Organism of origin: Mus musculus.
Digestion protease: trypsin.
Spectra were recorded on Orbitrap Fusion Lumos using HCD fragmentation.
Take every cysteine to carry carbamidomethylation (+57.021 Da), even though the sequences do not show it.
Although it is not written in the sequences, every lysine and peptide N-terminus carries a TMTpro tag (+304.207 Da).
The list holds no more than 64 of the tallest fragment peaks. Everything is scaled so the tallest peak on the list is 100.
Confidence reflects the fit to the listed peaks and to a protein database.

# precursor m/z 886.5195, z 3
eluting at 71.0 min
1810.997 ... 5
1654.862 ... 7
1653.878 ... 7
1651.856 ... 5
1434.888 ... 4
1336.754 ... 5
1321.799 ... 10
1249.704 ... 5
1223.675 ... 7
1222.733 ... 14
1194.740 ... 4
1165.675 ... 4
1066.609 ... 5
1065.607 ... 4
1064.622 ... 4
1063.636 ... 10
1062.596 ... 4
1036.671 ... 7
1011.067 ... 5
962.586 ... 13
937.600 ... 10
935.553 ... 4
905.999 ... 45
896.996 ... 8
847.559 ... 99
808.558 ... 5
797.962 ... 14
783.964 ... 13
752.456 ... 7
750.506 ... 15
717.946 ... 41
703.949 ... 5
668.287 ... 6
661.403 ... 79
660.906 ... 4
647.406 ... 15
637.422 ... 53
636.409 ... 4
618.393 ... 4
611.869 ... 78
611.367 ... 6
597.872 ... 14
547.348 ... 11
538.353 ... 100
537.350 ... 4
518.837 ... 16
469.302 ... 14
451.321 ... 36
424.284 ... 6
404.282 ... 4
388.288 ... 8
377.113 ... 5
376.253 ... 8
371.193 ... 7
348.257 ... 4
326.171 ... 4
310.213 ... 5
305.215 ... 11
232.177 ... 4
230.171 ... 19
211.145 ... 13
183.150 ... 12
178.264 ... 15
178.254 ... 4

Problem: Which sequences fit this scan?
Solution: AKEVGEVLCTDPLVSK
Chance of being right: 0.99

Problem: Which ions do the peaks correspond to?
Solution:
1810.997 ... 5 b11
1654.862 ... 7 unassigned
1653.878 ... 7 unassigned
1651.856 ... 5 unassigned
1434.888 ... 4 b8
1336.754 ... 5 y9
1321.799 ... 10 b7
1249.704 ... 5 unassigned
1223.675 ... 7 y8
1222.733 ... 14 b6
1194.740 ... 4 a6
1165.675 ... 4 unassigned
1066.609 ... 5 unassigned
1065.607 ... 4 unassigned
1064.622 ... 4 unassigned
1063.636 ... 10 y7
1062.596 ... 4 unassigned
1036.671 ... 7 b4
1011.067 ... 5 b13++
962.586 ... 13 y6
937.600 ... 10 b3
935.553 ... 4 unassigned
905.999 ... 45 b11++
896.996 ... 8 b11-H2O++
847.559 ... 99 y5
808.558 ... 5 b2
797.962 ... 14 b9++
783.964 ... 13 unassigned
752.456 ... 7 unassigned
750.506 ... 15 y4
717.946 ... 41 b8++
703.949 ... 5 unassigned
668.287 ... 6 unassigned
661.403 ... 79 b7++
660.906 ... 4 unassigned
647.406 ... 15 unassigned
637.422 ... 53 y3
636.409 ... 4 unassigned
618.393 ... 4 unassigned
611.869 ... 78 b6++
611.367 ... 6 unassigned
597.872 ... 14 unassigned
547.348 ... 11 b5++
538.353 ... 100 y2
537.350 ... 4 unassigned
518.837 ... 16 b4++
469.302 ... 14 b3++
451.321 ... 36 y1
424.284 ... 6 y5++
404.282 ... 4 unassigned
388.288 ... 8 unassigned
377.113 ... 5 CTD internal
376.253 ... 8 b1
371.193 ... 7 unassigned
348.257 ... 4 a1
326.171 ... 4 DPL internal
310.213 ... 5 PLV internal
305.215 ... 11 whole tag
232.177 ... 4 unassigned
230.171 ... 19 unassigned
211.145 ... 13 PL internal
183.150 ... 12 PL-CO internal
178.264 ... 15 unassigned
178.254 ... 4 unassigned

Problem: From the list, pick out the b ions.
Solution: b1, b2, b3, b4, b5, b6, b7, b8, b9, b11 and b13.

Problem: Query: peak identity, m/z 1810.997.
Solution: For m/z 1810.997, the assignment is b11: the first 11 residues (AKEVGEVLCTD), charge 1+.